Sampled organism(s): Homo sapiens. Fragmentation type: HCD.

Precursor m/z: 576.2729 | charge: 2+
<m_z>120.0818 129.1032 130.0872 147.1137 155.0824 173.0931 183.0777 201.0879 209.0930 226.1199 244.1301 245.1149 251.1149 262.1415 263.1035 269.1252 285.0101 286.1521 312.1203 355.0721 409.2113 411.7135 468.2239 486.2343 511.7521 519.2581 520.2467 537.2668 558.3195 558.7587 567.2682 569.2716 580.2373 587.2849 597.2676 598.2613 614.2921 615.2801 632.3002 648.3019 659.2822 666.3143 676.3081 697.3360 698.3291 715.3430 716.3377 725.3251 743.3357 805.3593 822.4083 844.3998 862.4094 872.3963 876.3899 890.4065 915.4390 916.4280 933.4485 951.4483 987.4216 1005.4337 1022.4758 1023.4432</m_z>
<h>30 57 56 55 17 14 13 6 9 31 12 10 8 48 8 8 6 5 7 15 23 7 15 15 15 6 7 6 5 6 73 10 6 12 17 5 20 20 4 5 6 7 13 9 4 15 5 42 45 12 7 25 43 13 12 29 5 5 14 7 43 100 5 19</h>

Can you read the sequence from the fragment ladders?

In neutral form, the 2+ precursor at m/z 576.2729 has a mass of 1150.531 Da.

Stepping through the y ions from the C-terminus, beginning from water plus a proton (19.018):
y1 147.1137: +128.0959 = K
y2 262.1415: +115.0278 = D
y3 409.2113: +147.0698 = F
y4 537.2668: +128.0555 = Q
y5 666.3143: +129.0475 = E
y6 822.4083: +156.0940 = R
End of the y ladder to MH+: 329.13 = an unresolved gap

We read the b series from the N-terminus, starting from a proton (1.007):
b2 201.0879: +200.0806 = a gap that fits A + E (order open)
b4 486.2343: +285.1464 = a gap that fits E + R, or V + W (order open)
b5 615.2801: +129.0458 = E
b6 743.3357: +128.0556 = Q
b7 890.4065: +147.0708 = F
b8 1005.4337: +115.0272 = D
Between the last b ion and the whole peptide (MH+ - H2O): 128.09 = K

The complement of y 822.4083 lies 129.05 from b 201.0879: E

From these steps alone: [200.0806]EREQFDK.

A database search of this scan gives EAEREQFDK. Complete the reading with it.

200.0806 = EA (calculated 200.080)
Peptide mass: 1150.525 Da (calculated).

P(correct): 99%
Assignments:
y1: 147.1137
y2: 262.1415
y3: 409.2113
y4: 537.2668
y5: 666.3143
y6: 822.4083
y6++: 411.7135
y8++: 511.7521
b2: 201.0879
b4: 486.2343
b5: 615.2801
b6: 743.3357
b7: 890.4065
b8: 1005.4337
y1-H2O: 129.1032
y1-NH3: 130.0872
y2-H2O: 244.1301
y2-NH3: 245.1149
y4-H2O: 519.2581
y4-NH3: 520.2467
y5-H2O: 648.3019
y7-H2O: 933.4485
b2-H2O: 183.0777
b3-H2O: 312.1203
b4-H2O: 468.2239
b5-H2O: 597.2676
b6-H2O: 725.3251
b7-H2O: 872.3963
b8-H2O: 987.4216
a2: 173.0931
a5: 587.2849
a6: 715.3430
a7: 862.4094
p-H2O++: 567.2682
internal FD: 263.1035
internal ER: 286.1521
F immonium: 120.0818